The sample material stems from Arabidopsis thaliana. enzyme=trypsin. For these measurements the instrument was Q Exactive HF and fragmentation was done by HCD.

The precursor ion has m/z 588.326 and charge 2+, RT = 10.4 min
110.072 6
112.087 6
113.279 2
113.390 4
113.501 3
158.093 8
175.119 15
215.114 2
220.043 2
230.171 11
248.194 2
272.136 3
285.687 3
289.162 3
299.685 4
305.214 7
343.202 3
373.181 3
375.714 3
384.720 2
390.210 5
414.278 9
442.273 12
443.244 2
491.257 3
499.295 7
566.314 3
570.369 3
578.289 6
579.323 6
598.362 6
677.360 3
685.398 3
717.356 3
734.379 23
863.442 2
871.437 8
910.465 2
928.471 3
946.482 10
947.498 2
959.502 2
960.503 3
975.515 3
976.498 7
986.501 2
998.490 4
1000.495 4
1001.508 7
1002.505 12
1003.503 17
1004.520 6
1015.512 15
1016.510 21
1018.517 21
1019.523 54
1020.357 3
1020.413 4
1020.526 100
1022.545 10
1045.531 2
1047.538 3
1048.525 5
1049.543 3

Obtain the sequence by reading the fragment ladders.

The precursor ion at m/z 588.326 carries charge 2+, so its neutral mass is 1174.637 Da.

y ions: C-terminus first, starting mass water plus a proton (19.018):
y1 175.119: +156.101 = R
y? 289.162: +114.043 = a gap consistent with N, or G + G
y? 390.210: +101.048 = T
y? 491.257: +101.047 = T
y? 578.289: +87.032 = S
y? 677.360: +99.071 = V
y? 734.379: +57.019 = G
Remainder from the last y ion to MH+: 441.27 = H with the terminal +304.21

Take a proton (1.007) as the start and read the b series from the N-terminus:
b1 442.273: +441.266 = H with the terminal +304.21
b2 499.295: +57.022 = G
b3 598.362: +99.067 = V
b4 685.398: +87.036 = S

Partial sequence: [TMTpro]-HGVSTT<gap 114.043>R.

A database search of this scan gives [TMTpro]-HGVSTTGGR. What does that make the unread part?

114.043 Da is GG, whose residues add up to 114.043.
Total: 1174.638 Da calculated, 1174.637 Da from the precursor.

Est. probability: 99%
Fragment matches: 110.072: imm. H | 112.087: imm. R-NH3 | 158.093: y1-NH3 | 175.119: y1 | 215.114: y2-NH3 | 272.136: y3-NH3 | 289.162: y3 | 305.214: intact tag | 343.202: b4^2+ | 373.181: y4-NH3 | 384.720: b5-H2O^2+ | 390.210: y4 | 414.278: a1 | 442.273: b1 | 491.257: y5 | 499.295: b2 | 570.369: a3 | 578.289: y6 | 579.323: p-H2O^2+ | 598.362: b3 | 677.360: y7 | 685.398: b4 | 717.356: y8-NH3 | 734.379: y8